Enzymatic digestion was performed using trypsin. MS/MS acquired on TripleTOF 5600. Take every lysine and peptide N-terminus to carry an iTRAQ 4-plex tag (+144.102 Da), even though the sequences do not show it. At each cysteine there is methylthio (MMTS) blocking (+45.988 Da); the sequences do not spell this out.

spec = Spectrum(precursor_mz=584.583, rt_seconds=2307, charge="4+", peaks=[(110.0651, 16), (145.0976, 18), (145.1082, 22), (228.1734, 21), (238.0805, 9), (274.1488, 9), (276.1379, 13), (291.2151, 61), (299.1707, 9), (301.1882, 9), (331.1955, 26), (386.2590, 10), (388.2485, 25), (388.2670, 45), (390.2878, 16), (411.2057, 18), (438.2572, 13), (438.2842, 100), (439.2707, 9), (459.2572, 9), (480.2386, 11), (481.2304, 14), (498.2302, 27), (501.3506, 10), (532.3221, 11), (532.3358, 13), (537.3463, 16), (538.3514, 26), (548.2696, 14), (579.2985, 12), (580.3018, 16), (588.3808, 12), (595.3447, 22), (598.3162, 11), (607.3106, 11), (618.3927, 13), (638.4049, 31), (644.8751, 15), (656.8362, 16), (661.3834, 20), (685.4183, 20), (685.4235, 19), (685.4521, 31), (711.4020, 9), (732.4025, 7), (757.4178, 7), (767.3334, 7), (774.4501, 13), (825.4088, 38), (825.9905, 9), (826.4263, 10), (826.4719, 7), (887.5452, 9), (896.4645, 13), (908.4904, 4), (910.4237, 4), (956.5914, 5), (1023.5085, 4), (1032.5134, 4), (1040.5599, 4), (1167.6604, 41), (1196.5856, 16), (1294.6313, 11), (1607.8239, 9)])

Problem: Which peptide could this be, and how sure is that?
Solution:
- KDEILSSQVSSSTPSLPK	confident, 99%

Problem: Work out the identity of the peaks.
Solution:
whole tag: 145.11
y1: 291.22
b3^2+: 331.20
y2: 388.27
y3: 501.35
b2: 532.34
y4: 588.38
b8^2+: 595.34
b9^2+: 644.88
b3: 661.38
y5: 685.42
b4: 774.45
b5: 887.55